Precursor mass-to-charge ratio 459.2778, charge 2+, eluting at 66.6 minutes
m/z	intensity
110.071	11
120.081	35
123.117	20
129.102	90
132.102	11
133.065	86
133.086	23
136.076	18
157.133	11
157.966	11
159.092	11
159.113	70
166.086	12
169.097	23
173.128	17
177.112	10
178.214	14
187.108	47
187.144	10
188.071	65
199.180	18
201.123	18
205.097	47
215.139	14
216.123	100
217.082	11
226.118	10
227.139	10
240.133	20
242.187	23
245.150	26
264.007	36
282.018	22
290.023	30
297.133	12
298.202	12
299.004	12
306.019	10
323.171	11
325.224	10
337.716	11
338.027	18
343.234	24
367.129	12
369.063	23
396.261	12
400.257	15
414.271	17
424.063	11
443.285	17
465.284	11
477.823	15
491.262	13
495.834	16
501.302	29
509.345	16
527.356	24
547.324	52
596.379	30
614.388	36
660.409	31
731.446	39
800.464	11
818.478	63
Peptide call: VSAIKTLW
Estimated confidence: near certain
Could also be: none
Modifications: none
Chemical formula: C44H72N10O11
Intensity explained: 30%
Bonds covered: 5 of 7
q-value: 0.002
Taxon: Homo sapiens
Assigned peaks:
110.071	11	?
120.081	35	?
123.117	20	?
129.102	90	?
132.102	11	?
133.065	86	?
133.086	23	?
136.076	18	?
157.133	11	?
157.966	11	?
159.092	11	imm. W
159.113	70	a2
166.086	12	?
169.097	23	b2-H2O
173.128	17	?
177.112	10	?
178.214	14	?
187.108	47	b2
187.144	10	?
188.071	65	?
199.180	18	?
201.123	18	?
205.097	47	y1
215.139	14	?
216.123	100	?
217.082	11	?
226.118	10	?
227.139	10	?
240.133	20	b3-H2O
242.187	23	?
245.150	26	?
264.007	36	?
282.018	22	?
290.023	30	?
297.133	12	?
298.202	12	?
299.004	12	?
306.019	10	?
323.171	11	?
325.224	10	IKT-H2O internal
337.716	11	?
338.027	18	?
343.234	24	IKT internal
367.129	12	?
369.063	23	?
396.261	12	?
400.257	15	SAIK internal
414.271	17	AIKT internal
424.063	11	?
443.285	17	?
465.284	11	?
477.823	15	?
491.262	13	?
495.834	16	?
501.302	29	?
509.345	16	?
527.356	24	?
547.324	52	y4
596.379	30	?
614.388	36	?
660.409	31	y5
731.446	39	y6
800.464	11	y7-H2O
818.478	63	y7

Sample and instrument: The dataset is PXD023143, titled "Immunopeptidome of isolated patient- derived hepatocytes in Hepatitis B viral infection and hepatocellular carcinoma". The sample is from Homo sapiens. The study maps HLA class I peptides presented by primary hepatocytes isolated from liver tissue of patients with HBV infection and/or hepatocellular carcinoma, to find HBV-derived and tumour-associated antigen peptides for immunotherapy. Hepatocytes from tumour-free and tumour tissues were isolated without perfusion, HLA-I complexes were immunoprecipitated, and the eluted peptides were identified by LC-MS/MS. Sample conditions: extract: HLA-I bound peptides (immunoprecipitation). The peptides under study were measured in the absence of a protease digestion step. How were the spectra acquired? On Orbitrap Fusion Lumos, using HCD.